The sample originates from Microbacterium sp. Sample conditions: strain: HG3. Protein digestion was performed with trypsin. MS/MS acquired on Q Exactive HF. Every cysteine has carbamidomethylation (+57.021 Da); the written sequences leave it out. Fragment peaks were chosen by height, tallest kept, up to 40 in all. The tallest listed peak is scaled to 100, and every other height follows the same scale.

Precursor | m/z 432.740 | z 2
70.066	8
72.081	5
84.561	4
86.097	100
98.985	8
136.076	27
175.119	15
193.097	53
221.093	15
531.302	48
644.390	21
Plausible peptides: {"GYIGIWR": "95%"}
Calculated monoisotopic mass: 863.4654 Da | Matched intensity: 92% | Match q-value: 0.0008 | Measured neutral mass: 863.465 Da
Interpreted peaks: y1 at 175.119 | y4 at 531.302 | y5 at 644.390 | b2 at 221.093 | a2 at 193.097 | imm. L/I at 86.097 | imm. Y at 136.076